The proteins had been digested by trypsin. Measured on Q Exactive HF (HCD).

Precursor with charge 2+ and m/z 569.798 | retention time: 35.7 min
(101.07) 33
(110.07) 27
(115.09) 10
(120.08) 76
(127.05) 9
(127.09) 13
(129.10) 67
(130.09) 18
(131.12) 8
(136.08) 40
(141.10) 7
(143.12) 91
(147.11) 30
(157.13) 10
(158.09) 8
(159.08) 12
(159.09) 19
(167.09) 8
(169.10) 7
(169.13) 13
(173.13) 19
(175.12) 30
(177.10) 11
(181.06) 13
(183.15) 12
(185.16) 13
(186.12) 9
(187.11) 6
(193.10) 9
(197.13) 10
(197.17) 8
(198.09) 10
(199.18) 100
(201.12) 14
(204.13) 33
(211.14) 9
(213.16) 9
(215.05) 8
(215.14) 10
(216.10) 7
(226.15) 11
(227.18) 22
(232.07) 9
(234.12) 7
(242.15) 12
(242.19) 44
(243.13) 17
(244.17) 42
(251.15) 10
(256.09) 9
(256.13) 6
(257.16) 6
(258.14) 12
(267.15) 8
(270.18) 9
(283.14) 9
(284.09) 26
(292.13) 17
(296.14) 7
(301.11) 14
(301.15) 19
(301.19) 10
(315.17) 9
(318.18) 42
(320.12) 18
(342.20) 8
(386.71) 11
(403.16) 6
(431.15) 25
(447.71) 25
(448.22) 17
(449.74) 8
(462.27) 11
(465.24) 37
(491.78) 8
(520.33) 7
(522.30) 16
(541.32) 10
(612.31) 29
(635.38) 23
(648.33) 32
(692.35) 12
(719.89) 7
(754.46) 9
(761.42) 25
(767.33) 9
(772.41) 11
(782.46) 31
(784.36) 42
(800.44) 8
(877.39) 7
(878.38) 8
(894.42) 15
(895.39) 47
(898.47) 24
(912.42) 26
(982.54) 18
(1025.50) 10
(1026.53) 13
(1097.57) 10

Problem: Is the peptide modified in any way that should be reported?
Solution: Yes; carbamidomethylation on D4.

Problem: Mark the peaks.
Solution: 199.18 a2 | 120.08 imm F | 129.10 y1-18 | 895.39 y7-17 | 784.36 y6 | 318.18 y3 | 465.24 y4 | 204.13 y2 | 101.07 imm Q | 147.11 y1 | 612.31 y5 | 912.42 y7 | 447.71 y7-18^2 | 227.18 b2 | 301.15 y3-17 | 130.09 y1-17 | 448.22 y4-17 | 894.42 y7-18 | 1025.50 y8 | 767.33 y6-17 | 186.12 y2-18 | 187.11 y2-17

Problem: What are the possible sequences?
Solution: LLQD(+57.02)FFNGK
How sure: 0.90
Other contenders: none in contention

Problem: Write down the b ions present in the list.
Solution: b2.

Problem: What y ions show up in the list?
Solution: y1, y2, y3, y4, y5, y6, y7 and y8.